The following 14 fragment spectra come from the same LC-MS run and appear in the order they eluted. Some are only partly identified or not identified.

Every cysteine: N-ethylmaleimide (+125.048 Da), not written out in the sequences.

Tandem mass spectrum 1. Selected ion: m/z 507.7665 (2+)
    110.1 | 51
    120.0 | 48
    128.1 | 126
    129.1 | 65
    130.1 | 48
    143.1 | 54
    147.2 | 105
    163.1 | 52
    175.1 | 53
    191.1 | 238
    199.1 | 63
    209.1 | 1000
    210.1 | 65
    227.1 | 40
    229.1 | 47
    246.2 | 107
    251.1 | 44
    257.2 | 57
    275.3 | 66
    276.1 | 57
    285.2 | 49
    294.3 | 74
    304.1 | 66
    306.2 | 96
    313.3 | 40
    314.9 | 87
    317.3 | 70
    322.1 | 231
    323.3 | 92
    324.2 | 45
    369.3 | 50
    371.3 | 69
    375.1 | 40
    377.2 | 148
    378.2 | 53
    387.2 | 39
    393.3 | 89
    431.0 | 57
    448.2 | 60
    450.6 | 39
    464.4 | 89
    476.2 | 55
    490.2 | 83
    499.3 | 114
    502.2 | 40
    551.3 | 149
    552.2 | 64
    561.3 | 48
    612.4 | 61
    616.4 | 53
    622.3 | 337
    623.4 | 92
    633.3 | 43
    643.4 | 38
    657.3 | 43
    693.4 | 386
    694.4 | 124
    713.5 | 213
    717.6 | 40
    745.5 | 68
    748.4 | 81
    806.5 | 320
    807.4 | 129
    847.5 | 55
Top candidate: EGIAASFAVK with a sodium ion in place of a proton (+21.982 Da) (unlocalised)
Confidence in the match: fairly confident
Fragment matches:
- 120.0: Imm-F
- 147.2: y1
- 191.1: b2-18
- 209.1: b2
- 246.2: y2
- 294.3: a3
- 304.1: b3-18
- 317.3: y3
- 322.1: b3
- 375.1: b4-18
- 393.3: b4
- 464.4: y4 or b5
- 551.3: b6 or y5
- 622.3: y6
- 623.4: y6+i
- 693.4: y7
- 694.4: y7+i
- 806.5: y8
- 807.4: y8+i

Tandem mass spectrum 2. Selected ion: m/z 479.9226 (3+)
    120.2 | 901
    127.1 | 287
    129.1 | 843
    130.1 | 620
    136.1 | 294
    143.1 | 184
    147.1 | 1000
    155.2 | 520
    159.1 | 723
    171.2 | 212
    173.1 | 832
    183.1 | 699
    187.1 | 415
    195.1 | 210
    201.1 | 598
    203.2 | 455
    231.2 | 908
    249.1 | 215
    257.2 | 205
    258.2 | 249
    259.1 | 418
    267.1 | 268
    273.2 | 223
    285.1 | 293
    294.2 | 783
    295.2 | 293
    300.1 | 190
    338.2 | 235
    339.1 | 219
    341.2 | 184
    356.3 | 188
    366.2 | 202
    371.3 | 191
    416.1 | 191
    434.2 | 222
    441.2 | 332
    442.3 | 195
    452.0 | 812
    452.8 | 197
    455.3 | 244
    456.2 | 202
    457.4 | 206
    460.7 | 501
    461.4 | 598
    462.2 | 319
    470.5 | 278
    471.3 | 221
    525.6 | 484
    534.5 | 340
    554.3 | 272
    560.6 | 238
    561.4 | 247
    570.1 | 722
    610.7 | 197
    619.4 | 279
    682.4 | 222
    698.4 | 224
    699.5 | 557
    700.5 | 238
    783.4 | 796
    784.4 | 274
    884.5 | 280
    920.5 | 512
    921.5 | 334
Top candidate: [Acetyl]-ASVAFHTQLFFK
Confidence in the match: fairly confident
Calculated mass: 1436.7452 Da; Cleavages seen: 10 of 11
Fragment matches:
- 120.2: Imm-F
- 129.1: y1-18
- 147.1: y1
- 173.1: a2
- 201.1: b2
- 294.2: y2
- 300.1: b3
- 371.3: b4
- 441.2: y3
- 460.7: y7(2+)
- 534.5: y8(2+)
- 554.3: y4
- 570.1: y9(2+)
- 619.4: y10(2+)
- 682.4: y5
- 783.4: y6
- 784.4: y6+i
- 884.5: b8
- 920.5: y7
- 921.5: y7+i

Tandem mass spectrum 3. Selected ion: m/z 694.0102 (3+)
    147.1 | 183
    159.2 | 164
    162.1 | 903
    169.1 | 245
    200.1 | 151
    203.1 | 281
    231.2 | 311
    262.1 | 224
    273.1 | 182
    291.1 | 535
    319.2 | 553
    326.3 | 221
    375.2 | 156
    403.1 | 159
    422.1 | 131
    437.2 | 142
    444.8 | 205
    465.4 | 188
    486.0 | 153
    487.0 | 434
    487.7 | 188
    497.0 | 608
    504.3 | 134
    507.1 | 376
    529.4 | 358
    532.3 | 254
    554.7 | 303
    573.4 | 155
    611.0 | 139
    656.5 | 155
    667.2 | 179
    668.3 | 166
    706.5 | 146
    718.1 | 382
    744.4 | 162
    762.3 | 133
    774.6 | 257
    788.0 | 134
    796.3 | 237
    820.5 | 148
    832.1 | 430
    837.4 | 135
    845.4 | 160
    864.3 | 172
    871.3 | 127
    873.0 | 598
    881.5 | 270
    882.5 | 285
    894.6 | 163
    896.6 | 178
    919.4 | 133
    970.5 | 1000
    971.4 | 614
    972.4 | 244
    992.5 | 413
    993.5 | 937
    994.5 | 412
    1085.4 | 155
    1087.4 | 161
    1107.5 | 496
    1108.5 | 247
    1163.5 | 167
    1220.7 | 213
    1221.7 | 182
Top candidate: [Acetyl]-FEVNNTILHPEIVECR
Confidence in the match: leaning
Fragment matches:
- 162.1: a1
- 291.1: a2
- 319.2: b2
- 403.1: y2
- 437.2: y6(2+)
- 486.0: y7(2+)
- 504.3: a4
- 532.3: y3 or b4
- 554.7: y8(2+)
- 611.0: y9(2+)
- 718.1: y11(2+)
- 744.4: y5
- 832.1: y13(2+)
- 881.5: y14(2+)
- 970.5: y7
- 971.4: y7+i
- 1107.5: y8
- 1108.5: y8+i
- 1220.7: y9
- 1221.7: y9+i

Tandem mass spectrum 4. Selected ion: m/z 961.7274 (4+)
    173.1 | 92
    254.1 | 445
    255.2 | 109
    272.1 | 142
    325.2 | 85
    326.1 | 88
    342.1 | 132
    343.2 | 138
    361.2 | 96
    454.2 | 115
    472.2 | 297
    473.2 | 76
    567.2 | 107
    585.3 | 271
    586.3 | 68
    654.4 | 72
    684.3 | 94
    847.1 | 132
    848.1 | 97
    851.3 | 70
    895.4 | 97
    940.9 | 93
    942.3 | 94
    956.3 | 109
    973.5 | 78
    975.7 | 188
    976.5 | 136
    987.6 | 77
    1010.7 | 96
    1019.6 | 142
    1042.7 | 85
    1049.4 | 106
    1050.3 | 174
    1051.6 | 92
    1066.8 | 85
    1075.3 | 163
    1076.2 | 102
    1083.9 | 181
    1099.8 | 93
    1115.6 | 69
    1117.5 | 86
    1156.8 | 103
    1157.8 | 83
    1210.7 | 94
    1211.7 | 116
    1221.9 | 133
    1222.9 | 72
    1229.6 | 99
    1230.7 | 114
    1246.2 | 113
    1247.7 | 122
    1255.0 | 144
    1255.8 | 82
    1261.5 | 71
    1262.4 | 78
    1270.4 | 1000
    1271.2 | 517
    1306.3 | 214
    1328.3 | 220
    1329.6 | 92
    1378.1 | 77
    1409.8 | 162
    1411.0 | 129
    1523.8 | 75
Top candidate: no confident match

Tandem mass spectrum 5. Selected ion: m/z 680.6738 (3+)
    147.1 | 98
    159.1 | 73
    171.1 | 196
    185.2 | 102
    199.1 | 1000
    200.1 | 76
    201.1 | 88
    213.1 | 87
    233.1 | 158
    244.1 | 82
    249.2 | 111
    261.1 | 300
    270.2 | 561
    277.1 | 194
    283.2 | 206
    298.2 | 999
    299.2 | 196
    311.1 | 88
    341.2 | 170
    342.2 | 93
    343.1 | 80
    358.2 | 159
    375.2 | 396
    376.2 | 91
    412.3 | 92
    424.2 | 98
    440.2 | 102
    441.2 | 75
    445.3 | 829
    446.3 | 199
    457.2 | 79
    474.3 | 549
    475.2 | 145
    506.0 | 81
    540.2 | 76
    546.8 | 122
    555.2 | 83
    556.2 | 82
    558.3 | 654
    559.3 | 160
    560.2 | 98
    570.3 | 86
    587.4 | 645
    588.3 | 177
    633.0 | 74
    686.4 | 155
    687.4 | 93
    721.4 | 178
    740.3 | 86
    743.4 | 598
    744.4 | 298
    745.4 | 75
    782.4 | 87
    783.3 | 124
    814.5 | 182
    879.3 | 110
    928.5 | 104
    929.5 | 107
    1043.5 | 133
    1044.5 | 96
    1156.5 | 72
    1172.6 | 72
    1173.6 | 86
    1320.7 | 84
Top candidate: [Delta:H(2)C(2)]-DGVFLYFEDNAGVIVNNK
Confidence in the match: fairly confident
Calculated mass: 2039.0000 Da; Cleavages seen: 16 of 17; Protein match: Large ribosomal subunit protein uL14 (RPL23, P62829); Location: 92-109
Fragment matches:
- 147.1: y1
- 171.1: a2
- 199.1: b2
- 244.1: y2-17
- 261.1: y2
- 270.2: a3
- 298.2: b3
- 358.2: y3-17
- 375.2: y3
- 376.2: y3+i
- 445.3: b4
- 446.3: b4+i
- 457.2: y4-17
- 474.3: y4
- 475.2: y4+i
- 540.2: b5-18
- 558.3: b5
- 559.3: b5+i
- 570.3: y5-17
- 587.4: y5
- 588.3: y5+i
- 686.4: y6
- 721.4: b6
- 743.4: y7
- 744.4: y7+i
- 814.5: y8
- 928.5: y9
- 1043.5: y10
- 1044.5: y10+i
- 1172.6: y11

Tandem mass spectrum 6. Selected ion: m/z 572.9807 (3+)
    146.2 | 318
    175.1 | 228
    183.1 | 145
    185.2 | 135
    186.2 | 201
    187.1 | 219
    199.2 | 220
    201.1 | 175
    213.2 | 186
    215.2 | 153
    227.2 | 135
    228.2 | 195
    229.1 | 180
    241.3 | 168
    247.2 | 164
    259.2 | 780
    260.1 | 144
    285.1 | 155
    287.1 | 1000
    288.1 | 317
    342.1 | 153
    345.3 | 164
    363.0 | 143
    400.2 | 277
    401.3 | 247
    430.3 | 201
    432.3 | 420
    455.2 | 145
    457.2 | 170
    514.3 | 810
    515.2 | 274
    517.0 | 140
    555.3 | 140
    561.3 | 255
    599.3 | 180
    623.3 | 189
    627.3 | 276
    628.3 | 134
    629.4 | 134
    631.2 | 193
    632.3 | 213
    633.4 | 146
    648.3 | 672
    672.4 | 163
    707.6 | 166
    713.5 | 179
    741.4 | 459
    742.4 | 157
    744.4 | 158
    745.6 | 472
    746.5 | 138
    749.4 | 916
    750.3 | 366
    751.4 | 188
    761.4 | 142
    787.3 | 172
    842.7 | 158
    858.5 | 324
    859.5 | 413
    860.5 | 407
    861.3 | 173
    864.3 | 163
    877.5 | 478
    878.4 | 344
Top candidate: [Delta:H(2)C(2)]-LFIGGLNVQTSESGLR
Confidence in the match: fairly confident
Calculated mass: 1715.9206 Da; Cleavages seen: 13 of 15
Fragment matches:
- 175.1: y1
- 259.2: a2
- 287.1: b2
- 345.3: y3
- 400.2: b3
- 432.3: y4
- 457.2: b4
- 514.3: b5
- 515.2: b5+i
- 561.3: y5
- 627.3: b6
- 628.3: b6+i
- 648.3: y6
- 741.4: b7
- 742.4: b7+i
- 749.4: y7
- 750.3: y7+i
- 877.5: y8
- 878.4: y8+i

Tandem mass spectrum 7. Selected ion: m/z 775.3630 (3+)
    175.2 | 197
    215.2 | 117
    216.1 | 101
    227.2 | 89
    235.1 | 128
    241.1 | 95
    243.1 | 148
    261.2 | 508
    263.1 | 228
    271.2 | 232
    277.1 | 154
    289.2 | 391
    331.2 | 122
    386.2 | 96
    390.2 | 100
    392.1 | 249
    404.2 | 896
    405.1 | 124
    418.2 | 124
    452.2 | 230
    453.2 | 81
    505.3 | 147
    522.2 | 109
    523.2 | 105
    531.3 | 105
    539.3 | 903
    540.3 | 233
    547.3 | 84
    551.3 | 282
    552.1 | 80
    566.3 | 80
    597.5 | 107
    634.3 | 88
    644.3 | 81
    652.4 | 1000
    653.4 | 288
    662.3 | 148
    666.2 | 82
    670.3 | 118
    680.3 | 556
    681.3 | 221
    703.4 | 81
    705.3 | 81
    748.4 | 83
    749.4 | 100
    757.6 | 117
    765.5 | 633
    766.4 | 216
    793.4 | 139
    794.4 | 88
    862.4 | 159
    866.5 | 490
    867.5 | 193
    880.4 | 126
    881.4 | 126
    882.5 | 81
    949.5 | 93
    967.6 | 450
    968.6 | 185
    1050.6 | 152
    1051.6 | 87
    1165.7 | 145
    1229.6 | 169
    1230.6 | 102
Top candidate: [Acetyl]-VFDFELSSQDM[Oxidation]TTLLSYNR
Confidence in the match: fairly confident
Calculated mass: 2323.0678 Da; Cleavages seen: 13 of 18; Protein match: Aldo-keto reductase family 1 member B1 (AKR1B1, P15121); Location: 276-294
Fragment matches:
- 175.2: y1
- 261.2: a2
- 271.2: b2-18 or y2-18
- 289.2: y2 or b2
- 386.2: b3-18
- 404.2: b3
- 405.1: b3+i
- 452.2: y3
- 453.2: y3+i
- 539.3: y4
- 540.3: y4+i
- 551.3: b4
- 552.1: b4+i
- 634.3: y5-18
- 652.4: y5
- 653.4: y5+i
- 662.3: b5-18
- 670.3: b11-18(2+) or y11-18(2+)
- 680.3: b5
- 681.3: b5+i
- 748.4: y6-17
- 765.5: y6
- 793.4: b6
- 794.4: b6+i
- 862.4: b7-18
- 866.5: y7
- 867.5: y7+i
- 880.4: b7
- 949.5: y8-18 or b8-18
- 967.6: y8
- 968.6: y8+i
- 1229.6: y10
- 1230.6: y10+i

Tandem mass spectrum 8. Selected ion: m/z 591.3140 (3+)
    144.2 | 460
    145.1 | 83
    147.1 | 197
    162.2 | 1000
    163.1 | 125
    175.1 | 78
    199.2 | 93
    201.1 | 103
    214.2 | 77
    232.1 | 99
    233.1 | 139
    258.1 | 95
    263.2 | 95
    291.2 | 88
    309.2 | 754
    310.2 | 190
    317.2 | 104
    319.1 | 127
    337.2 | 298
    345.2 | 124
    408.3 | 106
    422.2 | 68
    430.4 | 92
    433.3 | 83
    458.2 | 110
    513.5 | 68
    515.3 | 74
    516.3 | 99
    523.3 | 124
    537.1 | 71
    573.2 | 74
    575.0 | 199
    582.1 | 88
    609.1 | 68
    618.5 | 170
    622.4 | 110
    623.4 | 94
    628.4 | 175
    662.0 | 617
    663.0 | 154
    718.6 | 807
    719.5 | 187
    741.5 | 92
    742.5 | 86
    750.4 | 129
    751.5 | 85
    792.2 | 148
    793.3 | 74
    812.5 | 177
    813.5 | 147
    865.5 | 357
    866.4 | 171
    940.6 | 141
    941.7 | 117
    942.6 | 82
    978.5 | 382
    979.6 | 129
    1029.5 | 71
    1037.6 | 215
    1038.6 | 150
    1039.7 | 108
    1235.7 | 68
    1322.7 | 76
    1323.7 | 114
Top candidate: [Acetyl]-FFLSSGLIDKVDNFK
Confidence in the match: leaning
Fragment matches:
- 147.1: y1
- 162.2: a1
- 309.2: a2
- 319.1: b2-18
- 337.2: b2
- 408.3: y3
- 422.2: a3
- 433.3: y7(2+)
- 523.3: y4
- 537.1: b4
- 575.0: y10(2+)
- 618.5: y11(2+)
- 622.4: y5
- 662.0: y12(2+)
- 718.6: y13(2+)
- 750.4: y6
- 792.2: y14(2+)
- 865.5: y7
- 866.4: y7+i
- 978.5: y8
- 979.6: y8+i
- 1235.7: y11
- 1322.7: y12

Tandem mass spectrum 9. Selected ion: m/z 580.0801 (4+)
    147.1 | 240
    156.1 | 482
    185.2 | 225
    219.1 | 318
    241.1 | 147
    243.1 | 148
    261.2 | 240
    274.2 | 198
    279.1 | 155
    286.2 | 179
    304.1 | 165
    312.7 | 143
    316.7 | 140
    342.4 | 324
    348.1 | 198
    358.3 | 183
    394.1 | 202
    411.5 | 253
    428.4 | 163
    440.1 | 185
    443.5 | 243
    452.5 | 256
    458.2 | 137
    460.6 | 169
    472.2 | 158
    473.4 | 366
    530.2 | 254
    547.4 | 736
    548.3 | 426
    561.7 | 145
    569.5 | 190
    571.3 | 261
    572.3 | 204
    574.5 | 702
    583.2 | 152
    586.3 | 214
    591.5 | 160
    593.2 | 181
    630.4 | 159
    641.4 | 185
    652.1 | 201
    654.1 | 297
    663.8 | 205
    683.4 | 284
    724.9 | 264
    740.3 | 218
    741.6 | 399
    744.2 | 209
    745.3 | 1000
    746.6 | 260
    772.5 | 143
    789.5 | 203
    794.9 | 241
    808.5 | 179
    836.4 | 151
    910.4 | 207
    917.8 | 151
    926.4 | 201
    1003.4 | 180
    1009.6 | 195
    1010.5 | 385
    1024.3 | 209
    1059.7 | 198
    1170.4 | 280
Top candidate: [Delta:H(2)C(2)]-KGMLDPLEVHLLDFPNIVIK
Confidence in the match: leaning
Fragment matches:
- 147.1: y1
- 243.1: y2-17
- 286.2: b5(2+)
- 342.4: y6(2+)
- 472.2: y4
- 473.4: y8(2+)
- 571.3: b5
- 583.2: y15(3+)
- 586.3: y5 or y10(2+)
- 630.4: b11(2+)
- 683.4: y6
- 910.4: b8
- 1009.6: b9

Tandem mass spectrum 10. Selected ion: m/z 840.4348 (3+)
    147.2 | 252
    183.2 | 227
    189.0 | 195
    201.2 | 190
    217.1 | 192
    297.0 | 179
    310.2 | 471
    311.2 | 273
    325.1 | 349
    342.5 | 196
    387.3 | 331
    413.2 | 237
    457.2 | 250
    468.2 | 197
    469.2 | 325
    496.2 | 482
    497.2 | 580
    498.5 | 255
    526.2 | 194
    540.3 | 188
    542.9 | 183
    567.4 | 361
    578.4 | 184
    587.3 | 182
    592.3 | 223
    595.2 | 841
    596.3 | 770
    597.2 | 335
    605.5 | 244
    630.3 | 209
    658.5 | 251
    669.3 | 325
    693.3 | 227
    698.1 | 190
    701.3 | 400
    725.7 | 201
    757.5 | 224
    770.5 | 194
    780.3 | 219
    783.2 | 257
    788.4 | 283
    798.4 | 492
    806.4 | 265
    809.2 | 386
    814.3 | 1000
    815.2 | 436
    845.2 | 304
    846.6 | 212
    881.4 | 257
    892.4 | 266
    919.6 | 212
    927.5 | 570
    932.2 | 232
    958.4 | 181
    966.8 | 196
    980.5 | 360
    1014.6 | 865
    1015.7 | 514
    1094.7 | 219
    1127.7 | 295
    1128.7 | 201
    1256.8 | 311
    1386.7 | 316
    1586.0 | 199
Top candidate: [Delta:H(2)C(2)]-QGLNGVPILSEEELSLLDEFYK
Confidence in the match: fairly confident
Calculated mass: 2518.2843 Da; Cleavages seen: 13 of 21; Protein match: Caprin-1 (CAPRIN1, Q14444); Location: 170-191
Fragment matches:
- 147.2: y1
- 310.2: y2
- 325.1: b3
- 457.2: y3
- 496.2: b5
- 578.4: b6-17
- 595.2: b6
- 693.3: y11(2+)
- 701.3: y5
- 814.3: y6
- 815.2: y6+i
- 927.5: y7
- 1014.6: y8
- 1015.7: y8+i
- 1127.7: y9
- 1128.7: y9+i
- 1256.8: y10

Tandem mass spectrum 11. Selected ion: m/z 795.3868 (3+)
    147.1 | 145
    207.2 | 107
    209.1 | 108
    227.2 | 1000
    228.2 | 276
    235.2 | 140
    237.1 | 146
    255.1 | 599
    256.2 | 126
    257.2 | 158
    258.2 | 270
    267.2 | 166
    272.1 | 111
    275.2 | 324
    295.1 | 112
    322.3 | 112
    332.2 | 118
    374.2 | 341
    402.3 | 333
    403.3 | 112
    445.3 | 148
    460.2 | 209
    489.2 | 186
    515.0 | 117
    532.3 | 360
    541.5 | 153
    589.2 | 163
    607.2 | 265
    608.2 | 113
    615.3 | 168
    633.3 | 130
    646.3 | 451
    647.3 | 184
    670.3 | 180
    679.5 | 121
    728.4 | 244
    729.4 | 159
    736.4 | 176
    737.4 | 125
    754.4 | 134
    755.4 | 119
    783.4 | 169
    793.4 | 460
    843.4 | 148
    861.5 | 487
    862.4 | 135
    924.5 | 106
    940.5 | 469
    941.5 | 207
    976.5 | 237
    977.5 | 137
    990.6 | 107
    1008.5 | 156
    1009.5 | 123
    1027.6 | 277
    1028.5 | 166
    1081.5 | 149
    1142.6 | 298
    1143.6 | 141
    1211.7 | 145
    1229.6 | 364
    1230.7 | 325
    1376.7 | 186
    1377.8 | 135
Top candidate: [Acetyl]-VIFSGSLDFFSDSFFNSAVQK
Confidence in the match: leaning
Fragment matches:
- 147.1: y1
- 227.2: a2
- 237.1: b2-18
- 255.1: b2
- 257.2: y2-18
- 258.2: y2-17
- 275.2: y2
- 374.2: y3
- 402.3: b3
- 403.3: b3+i
- 445.3: y4
- 489.2: b4
- 532.3: y5
- 615.3: y11(2+) or b6-18
- 633.3: b6
- 646.3: y6
- 647.3: y6+i
- 679.5: b12(2+)
- 728.4: b7-18
- 793.4: y7
- 843.4: b8-18
- 861.5: b8
- 862.4: b8+i
- 940.5: y8
- 941.5: y8+i
- 1008.5: b9
- 1027.6: y9
- 1028.5: y9+i
- 1142.6: y10
- 1143.6: y10+i
- 1229.6: y11
- 1230.7: y11+i
- 1376.7: y12
- 1377.8: y12+i

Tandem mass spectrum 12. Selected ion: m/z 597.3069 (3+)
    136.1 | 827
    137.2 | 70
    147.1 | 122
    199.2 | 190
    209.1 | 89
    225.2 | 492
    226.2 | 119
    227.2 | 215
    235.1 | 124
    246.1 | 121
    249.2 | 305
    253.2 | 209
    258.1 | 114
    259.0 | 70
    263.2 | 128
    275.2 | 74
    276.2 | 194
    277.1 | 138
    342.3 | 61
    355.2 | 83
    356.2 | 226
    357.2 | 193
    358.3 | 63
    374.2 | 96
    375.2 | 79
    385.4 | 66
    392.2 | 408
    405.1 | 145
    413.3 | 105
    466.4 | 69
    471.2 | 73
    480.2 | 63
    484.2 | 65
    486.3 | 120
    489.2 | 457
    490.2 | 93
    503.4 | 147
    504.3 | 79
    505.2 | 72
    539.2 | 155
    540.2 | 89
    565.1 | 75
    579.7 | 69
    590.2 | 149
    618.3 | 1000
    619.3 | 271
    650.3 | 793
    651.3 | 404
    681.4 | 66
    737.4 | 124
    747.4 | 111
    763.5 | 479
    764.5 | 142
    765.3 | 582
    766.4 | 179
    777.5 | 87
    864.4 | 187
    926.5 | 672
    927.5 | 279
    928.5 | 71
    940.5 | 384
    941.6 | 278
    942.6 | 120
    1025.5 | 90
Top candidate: [Delta:H(2)C(2)]-ISFDEFVYIFQEVK
Confidence in the match: fairly confident
Calculated mass: 1788.8974 Da; Cleavages seen: 11 of 13; Protein match: Plastin-3 (PLS3, P13797); Location: 72-85
Fragment matches:
- 136.1: Imm-Y
- 147.1: y1
- 199.2: a2
- 209.1: b2-18
- 227.2: b2
- 246.1: y2
- 356.2: b3-18
- 374.2: b3
- 471.2: b4-18
- 489.2: b4
- 490.2: b4+i
- 503.4: y4
- 618.3: b5
- 619.3: b5+i
- 650.3: y5
- 737.4: a6
- 747.4: b6-18
- 763.5: y6
- 764.5: y6+i
- 765.3: b6
- 766.4: b6+i
- 864.4: b7
- 926.5: y7
- 927.5: y7+i
- 1025.5: y8

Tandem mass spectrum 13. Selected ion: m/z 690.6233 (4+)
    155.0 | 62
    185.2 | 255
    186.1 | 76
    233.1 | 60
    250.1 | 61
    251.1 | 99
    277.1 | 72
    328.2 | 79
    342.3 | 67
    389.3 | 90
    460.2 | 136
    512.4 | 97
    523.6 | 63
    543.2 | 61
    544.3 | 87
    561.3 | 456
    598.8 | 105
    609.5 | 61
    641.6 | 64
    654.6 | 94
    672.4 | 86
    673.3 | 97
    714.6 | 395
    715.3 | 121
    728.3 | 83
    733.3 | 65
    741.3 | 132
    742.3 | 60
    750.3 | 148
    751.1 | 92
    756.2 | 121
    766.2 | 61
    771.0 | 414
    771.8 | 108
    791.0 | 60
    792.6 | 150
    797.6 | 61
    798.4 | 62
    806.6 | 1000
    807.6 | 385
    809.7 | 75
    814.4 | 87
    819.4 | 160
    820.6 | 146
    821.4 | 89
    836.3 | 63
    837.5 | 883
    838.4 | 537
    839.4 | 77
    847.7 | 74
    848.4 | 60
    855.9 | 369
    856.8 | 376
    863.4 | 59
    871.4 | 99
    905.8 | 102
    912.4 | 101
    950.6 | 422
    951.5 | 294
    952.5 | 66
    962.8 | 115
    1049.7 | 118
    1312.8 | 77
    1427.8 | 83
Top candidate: [Delta:H(2)C(2)]-IKEDEDDKTVLDLAVVLFETATLR
Confidence in the match: fairly confident
Calculated mass: 2758.4640 Da; Cleavages seen: 13 of 23; Protein match: Endoplasmin (HSP90B1, P14625); Location: 701-724
Fragment matches:
- 250.1: b2-18
- 251.1: b2-17
- 389.3: y3
- 460.2: y4
- 512.4: b4
- 543.2: y5-18
- 544.3: y5-17
- 561.3: y5
- 672.4: y6-18
- 673.3: y6-17
- 714.6: b12(2+)
- 715.3: y13-18(2+)
- 728.3: a6 or b19-17(3+)
- 750.3: y20(3+)
- 756.2: b6
- 771.0: b13(2+)
- 797.6: b14-18(2+)
- 806.6: b14(2+)
- 837.5: y7
- 838.4: y7+i
- 855.9: b15(2+)
- 871.4: b7
- 905.8: b16(2+)
- 950.6: y8
- 951.5: y8+i
- 1049.7: y9
- 1312.8: b11
- 1427.8: b12

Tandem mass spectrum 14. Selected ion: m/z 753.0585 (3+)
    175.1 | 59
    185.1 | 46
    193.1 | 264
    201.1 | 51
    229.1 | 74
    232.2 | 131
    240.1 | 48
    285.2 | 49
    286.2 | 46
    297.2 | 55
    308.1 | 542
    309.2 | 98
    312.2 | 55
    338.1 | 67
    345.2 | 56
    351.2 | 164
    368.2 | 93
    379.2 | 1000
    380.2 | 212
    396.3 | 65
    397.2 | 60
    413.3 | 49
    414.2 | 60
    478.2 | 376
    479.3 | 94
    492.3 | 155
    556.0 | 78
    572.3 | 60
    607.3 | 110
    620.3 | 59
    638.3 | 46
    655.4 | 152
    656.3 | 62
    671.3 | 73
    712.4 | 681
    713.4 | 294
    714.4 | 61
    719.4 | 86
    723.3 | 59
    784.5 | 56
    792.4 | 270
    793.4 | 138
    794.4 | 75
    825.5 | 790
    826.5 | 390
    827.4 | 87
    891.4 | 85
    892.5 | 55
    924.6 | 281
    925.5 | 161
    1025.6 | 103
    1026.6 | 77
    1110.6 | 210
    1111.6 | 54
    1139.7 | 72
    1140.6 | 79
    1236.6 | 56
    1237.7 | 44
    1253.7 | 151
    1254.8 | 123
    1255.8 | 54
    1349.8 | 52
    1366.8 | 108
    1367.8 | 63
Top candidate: LGDAVEQGVINNTVLGYFIGR plus a sodium ion in place of a proton (+21.982 Da), site not determined
Confidence in the match: fairly confident
Protein match: Glycine--tRNA ligase (GARS1, P41250); Location: 392-412
Fragment matches:
- 175.1: y1
- 232.2: y2
- 308.1: b3
- 345.2: y3
- 351.2: a4
- 368.2: b7(2+)
- 379.2: b4
- 380.2: b4+i
- 413.3: y7(2+)
- 478.2: b5
- 479.3: b5+i
- 492.3: y4
- 607.3: b6
- 638.3: y5-17
- 655.4: y5
- 656.3: y5+i
- 712.4: y6
- 713.4: y6+i
- 792.4: b8
- 793.4: b8+i
- 825.5: y7
- 826.5: y7+i
- 891.4: b9
- 892.5: b9+i
- 924.6: y8
- 925.5: y8+i
- 1025.6: y9
- 1026.6: y9+i
- 1139.7: y10
- 1236.6: y11-17
- 1237.7: y11-17+i
- 1253.7: y11
- 1254.8: y11+i
- 1349.8: y12-17
- 1366.8: y12
- 1367.8: y12+i

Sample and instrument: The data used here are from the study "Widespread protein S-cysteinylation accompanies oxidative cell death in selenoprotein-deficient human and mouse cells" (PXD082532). The study covers Homo sapiens and Mus musculus. Proteins were subjected to digestion with trypsin. Instrument: Orbitrap Fusion Lumos (fragmentation by HCD). Fragments were measured at unit resolution, so match them within 0.5 m/z.